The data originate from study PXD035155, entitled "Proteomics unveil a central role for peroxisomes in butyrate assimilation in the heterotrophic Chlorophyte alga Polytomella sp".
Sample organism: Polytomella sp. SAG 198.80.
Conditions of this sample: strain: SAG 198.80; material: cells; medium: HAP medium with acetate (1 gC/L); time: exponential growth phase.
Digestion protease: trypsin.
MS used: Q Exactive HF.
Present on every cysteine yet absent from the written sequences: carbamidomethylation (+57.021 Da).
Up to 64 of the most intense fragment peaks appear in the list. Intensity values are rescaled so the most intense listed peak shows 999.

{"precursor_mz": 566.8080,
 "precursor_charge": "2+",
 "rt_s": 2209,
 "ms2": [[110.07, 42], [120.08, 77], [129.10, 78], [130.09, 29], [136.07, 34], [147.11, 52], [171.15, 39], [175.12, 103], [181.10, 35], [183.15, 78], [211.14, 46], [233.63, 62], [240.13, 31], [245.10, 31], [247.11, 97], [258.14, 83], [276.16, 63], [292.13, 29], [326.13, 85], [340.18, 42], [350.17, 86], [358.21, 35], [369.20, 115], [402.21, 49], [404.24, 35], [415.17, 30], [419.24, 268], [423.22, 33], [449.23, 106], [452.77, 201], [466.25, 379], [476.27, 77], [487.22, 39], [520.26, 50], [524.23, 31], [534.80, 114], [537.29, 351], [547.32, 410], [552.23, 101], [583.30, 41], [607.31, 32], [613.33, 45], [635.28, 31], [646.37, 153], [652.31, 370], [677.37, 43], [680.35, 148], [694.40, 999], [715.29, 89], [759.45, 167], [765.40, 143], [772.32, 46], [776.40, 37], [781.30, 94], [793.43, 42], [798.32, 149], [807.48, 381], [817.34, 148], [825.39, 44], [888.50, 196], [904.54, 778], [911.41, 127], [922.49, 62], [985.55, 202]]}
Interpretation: (ac)-GEPLFKPFR (confidence 0.95)
Molecular formula: C55H81N13O13 | Error: -5.5 ppm | Cleavages seen: 5 of 8 | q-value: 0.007 | Protein: WDR36/Utp21 N-terminal domain-containing protein (PPAR00522_LOCUS16480, A0A7S0VDE9) | Order taken from the database: G1-E2, F5-K6, P7-F8
Assigned peaks: 120.08 = immonium F, 175.12 = y1, 326.13 = b3, 340.18 = int. EPL, 358.21 = int. PLF, 402.21 = y3-NH3, 404.24 = y6++, 419.24 = y3, 452.77 = y7++, 677.37 = y5-NH3, 694.40 = y5, 807.48 = y6, 904.54 = y7